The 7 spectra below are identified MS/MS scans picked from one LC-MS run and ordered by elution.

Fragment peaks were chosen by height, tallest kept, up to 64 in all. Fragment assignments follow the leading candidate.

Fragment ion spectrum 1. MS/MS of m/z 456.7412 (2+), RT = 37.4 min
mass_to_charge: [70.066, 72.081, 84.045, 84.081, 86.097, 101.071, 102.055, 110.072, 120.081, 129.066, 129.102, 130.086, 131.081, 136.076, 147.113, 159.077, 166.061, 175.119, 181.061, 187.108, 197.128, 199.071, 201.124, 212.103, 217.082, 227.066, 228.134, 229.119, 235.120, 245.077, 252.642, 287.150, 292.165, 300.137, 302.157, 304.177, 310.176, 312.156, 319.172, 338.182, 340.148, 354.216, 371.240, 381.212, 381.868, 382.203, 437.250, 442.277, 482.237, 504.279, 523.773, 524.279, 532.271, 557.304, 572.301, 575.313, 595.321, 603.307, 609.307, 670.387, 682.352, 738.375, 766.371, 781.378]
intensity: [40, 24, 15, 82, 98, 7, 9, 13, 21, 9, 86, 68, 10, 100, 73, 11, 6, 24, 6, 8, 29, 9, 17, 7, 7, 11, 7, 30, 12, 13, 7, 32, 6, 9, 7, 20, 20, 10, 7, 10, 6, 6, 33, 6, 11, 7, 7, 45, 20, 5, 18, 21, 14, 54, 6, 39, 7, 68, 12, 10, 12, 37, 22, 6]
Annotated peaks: 147.113 -> y1 | 310.176 -> y2 | 381.212 -> y3 | 609.307 -> y5 | 304.177 -> b2 | 532.271 -> b4 | 603.307 -> b5 | 302.157 -> b5++ | 766.371 -> b6 | 129.102 -> y1-H2O | 130.086 -> y1-NH3 | 292.165 -> y2-H2O | 287.150 -> b2-NH3 | 504.279 -> a4 | 575.313 -> a5 | 738.375 -> a6 | 300.137 -> internal-PMA | 70.066 -> imm(P) | 84.081 -> imm(K-NH3) | 120.081 -> imm(F) | 136.076 -> imm(Y)
Peptide call: FRPMAYK (prob. 0.95)
Monoisotopic mass: 911.4687 Da
Mass error: -1.0 ppm
Matched intensity: 53%

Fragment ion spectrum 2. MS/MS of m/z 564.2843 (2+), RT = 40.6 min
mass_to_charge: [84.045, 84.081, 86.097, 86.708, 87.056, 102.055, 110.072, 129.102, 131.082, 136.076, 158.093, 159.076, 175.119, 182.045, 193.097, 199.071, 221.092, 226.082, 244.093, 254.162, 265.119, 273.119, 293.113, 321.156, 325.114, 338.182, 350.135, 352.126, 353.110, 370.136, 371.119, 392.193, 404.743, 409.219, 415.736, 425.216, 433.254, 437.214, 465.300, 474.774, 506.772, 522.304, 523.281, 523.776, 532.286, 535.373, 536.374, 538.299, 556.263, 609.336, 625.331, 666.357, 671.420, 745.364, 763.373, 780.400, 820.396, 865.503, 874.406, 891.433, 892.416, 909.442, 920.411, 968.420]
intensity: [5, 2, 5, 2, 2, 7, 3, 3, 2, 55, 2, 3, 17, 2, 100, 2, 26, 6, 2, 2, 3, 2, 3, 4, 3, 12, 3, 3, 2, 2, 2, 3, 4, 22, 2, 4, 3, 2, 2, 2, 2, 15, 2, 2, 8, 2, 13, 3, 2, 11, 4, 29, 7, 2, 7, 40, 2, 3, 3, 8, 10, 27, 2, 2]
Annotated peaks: 175.119 -> y1 | 671.420 -> y6 | 404.743 -> y7++ | 865.503 -> y8 | 433.254 -> y8++ | 506.772 -> y9++ | 158.093 -> y1-NH3 | 474.774 -> y9-CH4SO++ | 199.071 -> b2-CH4SO | 532.286 -> precursor-CH4SO++ | 86.097 -> imm(L/I) | 87.056 -> imm(N) | 110.072 -> imm(H)
Peptide call: DM[+15.9949]GHGVNLIR (prob. 0.90)
Monoisotopic mass: 1126.5553 Da
Mass error: -1.1 ppm
Matched intensity: 11%
Further peaks fit a co-eluting peptide: GYENGSLAYR (2+, m/z 565.27): 221.092 -> b2 | 338.182 -> y2 | 350.135 -> b3 | 409.219 -> y3 | 522.304 -> y4 | 609.336 -> y5 | 666.357 -> y6 | 780.400 -> y7 | 909.442 -> y8

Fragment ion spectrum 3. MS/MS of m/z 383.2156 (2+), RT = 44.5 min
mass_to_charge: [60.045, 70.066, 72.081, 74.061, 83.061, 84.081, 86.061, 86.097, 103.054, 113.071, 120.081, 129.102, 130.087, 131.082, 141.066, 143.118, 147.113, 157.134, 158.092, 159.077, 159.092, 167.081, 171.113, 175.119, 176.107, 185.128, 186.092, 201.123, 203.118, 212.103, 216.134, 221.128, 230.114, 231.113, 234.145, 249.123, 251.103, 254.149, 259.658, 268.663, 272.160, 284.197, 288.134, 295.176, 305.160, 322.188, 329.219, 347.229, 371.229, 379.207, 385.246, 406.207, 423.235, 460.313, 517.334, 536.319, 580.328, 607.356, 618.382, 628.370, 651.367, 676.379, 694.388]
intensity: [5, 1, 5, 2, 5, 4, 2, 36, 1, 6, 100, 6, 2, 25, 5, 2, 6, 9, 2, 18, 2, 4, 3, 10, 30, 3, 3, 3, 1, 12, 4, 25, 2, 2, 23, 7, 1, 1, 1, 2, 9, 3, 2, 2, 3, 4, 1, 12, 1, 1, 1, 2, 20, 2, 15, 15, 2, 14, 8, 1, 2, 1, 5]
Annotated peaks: 175.119 -> y1 | 322.188 -> y2 | 423.235 -> y3 | 536.319 -> y4 | 268.663 -> y4++ | 607.356 -> y5 | 694.388 -> y6 | 159.077 -> b2 | 230.114 -> b3 | 158.092 -> y1-NH3 | 305.160 -> y2-NH3 | 406.207 -> y3-NH3 | 259.658 -> y4-H2O++ | 295.176 -> y5-H2O++ | 676.379 -> y6-H2O | 141.066 -> b2-H2O | 212.103 -> b3-H2O | 131.082 -> a2 | 157.134 -> internal-AL-CO | 185.128 -> internal-AL | 254.149 -> internal-SAL-H2O | 272.160 -> internal-SAL | 60.045 -> imm(S) | 74.061 -> imm(T) | 86.097 -> imm(L/I) | 120.081 -> imm(F)
Peptide call: ASALTFR (prob. 0.99)
Monoisotopic mass: 764.4181 Da
Mass error: -1.9 ppm
Matched intensity: 61%
Further peaks fit a co-eluting peptide: FTGIISK (2+, m/z 383.23): 147.113 -> y1 | 234.145 -> y2 | 249.123 -> b2 | 347.229 -> y3 | 460.313 -> y4 | 517.334 -> y5 | 618.382 -> y6

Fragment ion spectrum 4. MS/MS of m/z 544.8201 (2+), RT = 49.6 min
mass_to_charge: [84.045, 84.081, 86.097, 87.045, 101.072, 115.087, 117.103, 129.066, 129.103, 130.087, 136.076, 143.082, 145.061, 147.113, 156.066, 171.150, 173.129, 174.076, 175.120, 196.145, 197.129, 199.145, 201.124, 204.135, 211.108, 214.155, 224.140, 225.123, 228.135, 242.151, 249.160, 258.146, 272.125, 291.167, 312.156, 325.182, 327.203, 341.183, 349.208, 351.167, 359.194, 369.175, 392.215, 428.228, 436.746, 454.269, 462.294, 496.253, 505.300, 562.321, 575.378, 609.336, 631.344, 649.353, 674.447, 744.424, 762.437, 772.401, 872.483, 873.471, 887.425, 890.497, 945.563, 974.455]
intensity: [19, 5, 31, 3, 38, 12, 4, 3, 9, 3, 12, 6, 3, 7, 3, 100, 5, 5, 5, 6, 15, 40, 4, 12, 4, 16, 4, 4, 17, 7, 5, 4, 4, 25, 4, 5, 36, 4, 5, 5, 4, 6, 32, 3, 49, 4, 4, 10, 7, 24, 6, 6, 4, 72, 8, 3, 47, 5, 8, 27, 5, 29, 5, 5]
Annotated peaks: 147.113 -> y1 | 204.135 -> y2 | 291.167 -> y3 | 392.215 -> y4 | 505.300 -> y5 | 562.321 -> y6 | 649.353 -> y7 | 325.182 -> y7++ | 762.437 -> y8 | 890.497 -> y9 | 199.145 -> b2 | 327.203 -> b3 | 129.103 -> y1-H2O | 130.087 -> y1-NH3 | 631.344 -> y7-H2O | 744.424 -> y8-H2O | 872.483 -> y9-H2O | 873.471 -> y9-NH3 | 436.746 -> y9-H2O++ | 171.150 -> a2 | 145.061 -> internal-SG | 214.155 -> internal-QI-CO | 228.135 -> internal-VQ | 242.151 -> internal-QI | 258.146 -> internal-ISG | 359.194 -> internal-SGLT | 84.045 -> imm(Q-NH3) | 84.081 -> imm(K-NH3) | 86.097 -> imm(L/I) | 101.072 -> imm(Q)
Peptide call: VVQISGLTSGK (prob. 0.99)
Monoisotopic mass: 1087.6237 Da
Mass error: +1.8 ppm
Matched intensity: 78%
Further peaks fit a co-eluting peptide: LSDYIAYSR (2+, m/z 544.28): 175.120 -> y1 | 201.124 -> b2 | 496.253 -> y4 | 609.336 -> y5 | 772.401 -> y6 | 887.425 -> y7 | 974.455 -> y8

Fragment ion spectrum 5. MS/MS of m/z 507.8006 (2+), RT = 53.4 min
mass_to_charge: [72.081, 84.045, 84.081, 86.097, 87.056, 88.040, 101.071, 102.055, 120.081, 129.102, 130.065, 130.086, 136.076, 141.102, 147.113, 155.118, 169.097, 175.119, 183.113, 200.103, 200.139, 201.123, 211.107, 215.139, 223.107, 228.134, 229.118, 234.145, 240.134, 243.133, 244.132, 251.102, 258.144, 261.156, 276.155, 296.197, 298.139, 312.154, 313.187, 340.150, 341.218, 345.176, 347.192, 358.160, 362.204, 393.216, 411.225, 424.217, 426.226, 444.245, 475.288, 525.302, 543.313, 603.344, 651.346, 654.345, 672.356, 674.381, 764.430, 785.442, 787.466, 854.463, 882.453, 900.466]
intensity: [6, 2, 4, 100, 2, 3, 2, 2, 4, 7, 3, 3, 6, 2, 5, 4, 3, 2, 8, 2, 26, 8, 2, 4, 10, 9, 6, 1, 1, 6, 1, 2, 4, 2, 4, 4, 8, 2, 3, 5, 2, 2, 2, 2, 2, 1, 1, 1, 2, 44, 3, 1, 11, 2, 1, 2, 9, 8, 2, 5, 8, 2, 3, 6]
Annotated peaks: 147.113 -> y1 | 234.145 -> y2 | 362.204 -> y3 | 475.288 -> y4 | 603.344 -> y5 | 674.381 -> y6 | 787.466 -> y7 | 228.134 -> b2 | 341.218 -> b3 | 129.102 -> y1-H2O | 130.086 -> y1-NH3 | 345.176 -> y3-NH3 | 211.107 -> b2-NH3 | 764.430 -> b7-NH3 | 87.056 -> a1 | 200.139 -> a2 | 200.103 -> internal-AQ | 313.187 -> internal-IAQ | 84.045 -> imm(Q-NH3) | 84.081 -> imm(K-NH3) | 86.097 -> imm(L/I) | 101.071 -> imm(Q)
Peptide call: NIIAQLQSK (prob. 0.99)
Monoisotopic mass: 1013.5869 Da
Mass error: -0.3 ppm
Matched intensity: 49%

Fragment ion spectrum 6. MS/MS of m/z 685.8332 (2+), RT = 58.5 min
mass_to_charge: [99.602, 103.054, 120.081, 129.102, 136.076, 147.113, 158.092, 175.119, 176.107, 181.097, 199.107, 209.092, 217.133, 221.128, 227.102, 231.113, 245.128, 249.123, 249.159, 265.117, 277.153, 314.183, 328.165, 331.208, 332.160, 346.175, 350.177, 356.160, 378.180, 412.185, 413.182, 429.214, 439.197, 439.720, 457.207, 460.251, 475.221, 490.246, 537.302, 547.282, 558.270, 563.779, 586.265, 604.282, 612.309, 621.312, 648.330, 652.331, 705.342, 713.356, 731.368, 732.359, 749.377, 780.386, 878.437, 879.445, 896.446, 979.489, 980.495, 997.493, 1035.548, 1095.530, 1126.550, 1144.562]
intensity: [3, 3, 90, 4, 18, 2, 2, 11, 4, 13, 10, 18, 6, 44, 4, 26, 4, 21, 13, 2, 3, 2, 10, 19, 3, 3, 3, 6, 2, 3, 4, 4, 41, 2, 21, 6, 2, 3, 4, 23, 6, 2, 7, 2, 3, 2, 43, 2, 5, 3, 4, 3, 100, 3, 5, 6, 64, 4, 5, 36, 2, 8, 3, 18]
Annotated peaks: 175.119 -> y1 | 331.208 -> y3 | 460.251 -> y4 | 547.282 -> y5 | 648.330 -> y6 | 749.377 -> y7 | 896.446 -> y8 | 997.493 -> y9 | 1144.562 -> y10 | 621.312 -> y11++ | 227.102 -> b2 | 475.221 -> b4 | 158.092 -> y1-NH3 | 314.183 -> y3-NH3 | 731.368 -> y7-H2O | 878.437 -> y8-H2O | 439.720 -> y8-H2O++ | 979.489 -> y9-H2O | 490.246 -> y9-H2O++ | 1126.550 -> y10-H2O | 563.779 -> y10-H2O++ | 612.309 -> y11-H2O++ | 209.092 -> b2-H2O | 356.160 -> b3-H2O | 457.207 -> b4-H2O | 199.107 -> a2 | 346.175 -> a3 | 217.133 -> internal-PF-CO | 221.128 -> internal-FT-CO | 231.113 -> internal-FT-H2O | 245.128 -> internal-PF | 249.123 -> internal-FT | 120.081 -> imm(F)
Peptide call: EPFTFTTSEGVR (prob. 0.99)
Monoisotopic mass: 1369.6514 Da
Mass error: +0.3 ppm
Matched intensity: 76%

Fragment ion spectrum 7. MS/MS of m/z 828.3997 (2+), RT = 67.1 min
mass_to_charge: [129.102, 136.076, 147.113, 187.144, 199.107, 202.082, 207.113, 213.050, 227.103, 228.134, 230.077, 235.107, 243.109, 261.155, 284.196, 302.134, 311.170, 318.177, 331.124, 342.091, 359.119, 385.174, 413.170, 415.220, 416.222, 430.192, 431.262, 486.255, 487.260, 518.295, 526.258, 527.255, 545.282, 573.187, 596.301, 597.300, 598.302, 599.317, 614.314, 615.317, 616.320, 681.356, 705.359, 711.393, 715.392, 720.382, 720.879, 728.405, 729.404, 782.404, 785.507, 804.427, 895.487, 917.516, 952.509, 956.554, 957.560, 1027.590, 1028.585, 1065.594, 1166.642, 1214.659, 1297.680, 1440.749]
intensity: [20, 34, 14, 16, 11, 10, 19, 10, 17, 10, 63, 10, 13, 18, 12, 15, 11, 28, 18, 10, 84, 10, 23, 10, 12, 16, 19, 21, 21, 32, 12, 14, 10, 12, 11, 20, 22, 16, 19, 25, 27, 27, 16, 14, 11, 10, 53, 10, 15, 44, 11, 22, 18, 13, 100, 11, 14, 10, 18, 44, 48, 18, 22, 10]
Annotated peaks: 147.113 -> y1 | 261.155 -> y2 | 318.177 -> y3 | 431.262 -> y4 | 518.295 -> y5 | 681.356 -> y6 | 782.404 -> y7 | 895.487 -> y8 | 952.509 -> y9 | 1065.594 -> y10 | 1166.642 -> y11 | 1297.680 -> y12 | 230.077 -> b2 | 359.119 -> b3 | 129.102 -> y1-H2O | 705.359 -> y13-NH3++ | 213.050 -> b2-NH3 | 342.091 -> b3-NH3 | 202.082 -> a2 | 331.124 -> a3 | 284.196 -> internal-LGL | 136.076 -> imm(Y)
Peptide call: NDEMTLGLTYSLGNK (prob. 0.99)
Monoisotopic mass: 1654.7872 Da
Mass error: -1.4 ppm
Matched intensity: 51%

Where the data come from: Species sampled: Segatella baroniae B14. Sample conditions: strain: B14; material: cells; medium: M2-B. Protease used: trypsin. The peptide ions were fragmented by HCD; the mass spectrometer was Q Exactive HF.